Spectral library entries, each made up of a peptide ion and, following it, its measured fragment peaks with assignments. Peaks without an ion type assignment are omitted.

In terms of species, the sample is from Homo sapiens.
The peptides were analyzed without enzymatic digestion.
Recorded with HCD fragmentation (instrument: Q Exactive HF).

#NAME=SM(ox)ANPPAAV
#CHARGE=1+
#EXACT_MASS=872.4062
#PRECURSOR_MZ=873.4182
Ion m/z    int        Annotation
================================
454.267    999        y5
337.188    81         internal PPAA
235.076    65         b2
357.215    61         y4
420.156    58         b4
266.151    54         internal PPA
70.066     43         P immonium
517.209    38         b5
500.184    38         b5-NH3
403.129    29         b4-NH3
306.113    27         b3
756.337    27         b8
169.098    18         internal PA
240.135    18         internal PAA
392.160    18         a4
685.300    17         b7
72.082     16         V immonium
668.272    15         b7-NH3
568.309    14         y6
356.157    13         b4-CH4SO
195.114    11         internal PP
$$$$
Confidence: almost certain